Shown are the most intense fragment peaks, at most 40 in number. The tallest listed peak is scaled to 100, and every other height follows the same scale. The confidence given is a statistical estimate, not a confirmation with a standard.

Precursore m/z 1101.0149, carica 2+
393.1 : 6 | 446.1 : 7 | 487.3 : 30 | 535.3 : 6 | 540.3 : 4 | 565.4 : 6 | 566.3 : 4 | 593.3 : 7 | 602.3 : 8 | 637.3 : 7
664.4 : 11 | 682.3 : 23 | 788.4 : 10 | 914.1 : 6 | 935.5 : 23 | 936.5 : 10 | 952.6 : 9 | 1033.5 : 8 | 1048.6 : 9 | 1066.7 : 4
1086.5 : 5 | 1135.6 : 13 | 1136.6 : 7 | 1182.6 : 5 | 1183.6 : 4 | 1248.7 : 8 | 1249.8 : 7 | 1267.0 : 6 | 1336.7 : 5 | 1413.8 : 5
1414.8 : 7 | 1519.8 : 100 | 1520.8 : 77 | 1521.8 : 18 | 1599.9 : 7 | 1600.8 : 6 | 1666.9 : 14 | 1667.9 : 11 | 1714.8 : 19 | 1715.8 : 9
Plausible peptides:
1) YGGDAAFPSSLSLFWDPENK 99%
Mods: none; Chemical formula: C102H141N23O32; Theoretical neutral mass: 2200.0113 Da; Explained intensity: 78%; Observed mass: 2200.015 Da; Order taken from the database: Y1-D4, P8-L11, P17-K20
Labelled peaks: 1519.8 (y13), 1520.8 (y13 isotope), 487.3 (y4), 935.5 (y7), 682.3 (b7), 1714.8 (b16), 1666.9 (y14), 1135.6 (y9), 664.4 (b7-H2O), 1667.9 (y14 isotope), 788.4 (y6), 936.5 (y7 isotope), 1048.6 (y8), 1715.8 (b16 isotope), 602.3 (y5), 1599.9 (b15), 446.1 (b5-H2O), 1136.6 (y9 isotope), 1600.8 (b15 isotope), 535.3 (b6), 393.1 (b4), 1413.8 (b14), 1066.7 (b11)

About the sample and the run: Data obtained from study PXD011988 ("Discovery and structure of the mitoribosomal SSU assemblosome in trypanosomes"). Organism of origin: Trypanosoma brucei brucei TREU927. Experimental condition: strain: TREU927; material: affinity-purified mitoribosomal small subunit assembly intermediate. The protease used was trypsin. These spectra were measured on LTQ Orbitrap Elite. MS2 resolution: low (0.5 m/z tolerance).